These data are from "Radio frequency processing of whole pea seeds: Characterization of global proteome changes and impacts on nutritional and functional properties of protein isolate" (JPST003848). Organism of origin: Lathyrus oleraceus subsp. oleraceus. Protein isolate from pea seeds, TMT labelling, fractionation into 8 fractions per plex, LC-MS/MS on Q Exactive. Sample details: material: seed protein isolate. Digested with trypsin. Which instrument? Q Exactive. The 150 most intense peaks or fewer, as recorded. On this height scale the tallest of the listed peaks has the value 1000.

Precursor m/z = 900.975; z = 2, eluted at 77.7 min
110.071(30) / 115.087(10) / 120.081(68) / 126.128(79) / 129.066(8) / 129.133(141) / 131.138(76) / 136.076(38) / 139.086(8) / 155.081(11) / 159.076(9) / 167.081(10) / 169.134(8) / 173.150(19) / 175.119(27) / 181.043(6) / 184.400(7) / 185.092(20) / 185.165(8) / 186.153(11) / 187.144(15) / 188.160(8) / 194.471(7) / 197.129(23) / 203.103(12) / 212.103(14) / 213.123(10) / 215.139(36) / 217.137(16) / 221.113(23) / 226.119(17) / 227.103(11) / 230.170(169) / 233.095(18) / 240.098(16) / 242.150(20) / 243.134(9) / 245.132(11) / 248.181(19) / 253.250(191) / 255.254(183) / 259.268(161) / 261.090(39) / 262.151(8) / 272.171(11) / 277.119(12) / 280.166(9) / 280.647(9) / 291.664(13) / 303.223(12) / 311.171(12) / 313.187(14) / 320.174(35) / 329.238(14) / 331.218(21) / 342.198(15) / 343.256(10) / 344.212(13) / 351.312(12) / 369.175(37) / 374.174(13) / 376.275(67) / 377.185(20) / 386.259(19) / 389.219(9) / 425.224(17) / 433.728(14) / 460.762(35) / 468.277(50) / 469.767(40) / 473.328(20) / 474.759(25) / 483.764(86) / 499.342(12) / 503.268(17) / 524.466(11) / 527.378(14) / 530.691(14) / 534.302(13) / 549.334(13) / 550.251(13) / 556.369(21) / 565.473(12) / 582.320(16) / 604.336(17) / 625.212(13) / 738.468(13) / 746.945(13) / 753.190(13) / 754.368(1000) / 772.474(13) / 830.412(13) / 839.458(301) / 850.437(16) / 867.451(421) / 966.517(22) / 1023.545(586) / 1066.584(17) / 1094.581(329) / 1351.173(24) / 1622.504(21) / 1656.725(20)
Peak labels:
mz,ion
221.113,y2
331.218,b1
468.277,b2
582.320,b3
754.368,b5
867.451,b6
966.517,b7
483.764,b7^2
1023.545,b8
1094.581,b9
604.336,b10^2
203.103,y2-H2O
474.759,b7-H2O^2
503.268,b8-H2O^2
303.223,a1
839.458,a6
1066.584,a9
129.066,internal-GA
187.144,internal-LT-CO
197.129,internal-LT-H2O
215.139,internal-LT
217.137,internal-IM-CO
233.095,internal-ME-CO
242.150,internal-GAI
243.134,internal-EL
245.132,internal-IM
261.090,internal-ME
374.174,internal-IME
110.071,imm. H
230.170,cleaved tag
126.128,reporter ion
129.133,reporter ion
131.138,reporter ion
Peptide call: [+229.1629]-THNGDIVGAIMELTT
Estimated confidence: 99%
PTMs: a TMT 6/10/11-plex tag on the N-terminus
Elemental formula: C74[13C]4H130N19[15N]O26S
Calculated mass: 1799.9290 Da
Intensity explained: 69%
Bonds covered: 10 of 14
Protein's organism: Pisum sativum
Measured neutral mass: 1799.935 Da
Order not fixed by the main ion series: G4-D5, M11-L13